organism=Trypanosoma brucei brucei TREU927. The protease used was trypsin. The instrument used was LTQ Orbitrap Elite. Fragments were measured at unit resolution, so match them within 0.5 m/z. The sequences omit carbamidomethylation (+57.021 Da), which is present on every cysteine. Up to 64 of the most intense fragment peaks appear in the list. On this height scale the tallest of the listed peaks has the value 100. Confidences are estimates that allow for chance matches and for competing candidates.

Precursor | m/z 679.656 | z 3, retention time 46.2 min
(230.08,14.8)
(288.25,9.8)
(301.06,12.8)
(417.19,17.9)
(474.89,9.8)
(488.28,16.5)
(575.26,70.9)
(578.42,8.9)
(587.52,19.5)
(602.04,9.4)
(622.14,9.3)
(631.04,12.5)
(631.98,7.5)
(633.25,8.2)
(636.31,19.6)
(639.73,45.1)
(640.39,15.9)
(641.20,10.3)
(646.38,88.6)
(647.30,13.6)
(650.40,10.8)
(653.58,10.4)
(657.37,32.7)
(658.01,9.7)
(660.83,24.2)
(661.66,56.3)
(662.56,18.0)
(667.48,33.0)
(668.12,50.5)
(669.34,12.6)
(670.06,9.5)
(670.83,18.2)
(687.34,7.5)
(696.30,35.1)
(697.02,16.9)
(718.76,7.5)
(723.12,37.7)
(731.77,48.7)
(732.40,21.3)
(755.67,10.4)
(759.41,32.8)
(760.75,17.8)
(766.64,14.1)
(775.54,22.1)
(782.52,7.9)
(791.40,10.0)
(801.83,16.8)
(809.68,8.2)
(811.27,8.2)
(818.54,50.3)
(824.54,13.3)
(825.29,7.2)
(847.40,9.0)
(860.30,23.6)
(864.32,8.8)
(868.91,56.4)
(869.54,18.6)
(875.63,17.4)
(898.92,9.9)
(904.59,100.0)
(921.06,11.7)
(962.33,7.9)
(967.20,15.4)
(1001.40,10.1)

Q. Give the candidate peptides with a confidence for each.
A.
* NDATDEAFREELASAELR (99%)

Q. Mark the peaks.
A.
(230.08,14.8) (b2)
(288.25,9.8) (y2 or y5 2+)
(301.06,12.8) (b3)
(417.19,17.9) (y3)
(474.89,9.8) (unassigned)
(488.28,16.5) (y4)
(575.26,70.9) (y5)
(578.42,8.9) (unassigned)
(587.52,19.5) (y10 2+)
(602.04,9.4) (unassigned)
(622.14,9.3) (unassigned)
(631.04,12.5) (unassigned)
(631.98,7.5) (unassigned)
(633.25,8.2) (unassigned)
(636.31,19.6) (unassigned)
(639.73,45.1) (b11 2+)
(640.39,15.9) (unassigned)
(641.20,10.3) (unassigned)
(646.38,88.6) (y6)
(647.30,13.6) (y6 13C)
(650.40,10.8) (unassigned)
(653.58,10.4) (unassigned)
(657.37,32.7) (unassigned)
(658.01,9.7) (unassigned)
(660.83,24.2) (y11 2+)
(661.66,56.3) (unassigned)
(662.56,18.0) (unassigned)
(667.48,33.0) (unassigned)
(668.12,50.5) (unassigned)
(669.34,12.6) (unassigned)
(670.06,9.5) (unassigned)
(670.83,18.2) (unassigned)
(687.34,7.5) (unassigned)
(696.30,35.1) (b12 2+ or y12 2+)
(697.02,16.9) (unassigned)
(718.76,7.5) (unassigned)
(723.12,37.7) (unassigned)
(731.77,48.7) (b13 2+)
(732.40,21.3) (unassigned)
(755.67,10.4) (unassigned)
(759.41,32.8) (y7)
(760.75,17.8) (unassigned)
(766.64,14.1) (unassigned)
(775.54,22.1) (b14 2+)
(782.52,7.9) (unassigned)
(791.40,10.0) (unassigned)
(801.83,16.8) (b15-H2O 2+)
(809.68,8.2) (unassigned)
(811.27,8.2) (unassigned)
(818.54,50.3) (y14 2+)
(824.54,13.3) (unassigned)
(825.29,7.2) (unassigned)
(847.40,9.0) (unassigned)
(860.30,23.6) (unassigned)
(864.32,8.8) (b8)
(868.91,56.4) (y15 2+)
(869.54,18.6) (unassigned)
(875.63,17.4) (b16 2+)
(898.92,9.9) (unassigned)
(904.59,100.0) (y16 2+)
(921.06,11.7) (unassigned)
(962.33,7.9) (y17 2+)
(967.20,15.4) (unassigned)
(1001.40,10.1) (unassigned)

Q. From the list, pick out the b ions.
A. b2, b3, b8, b11, b13, b14 and b16.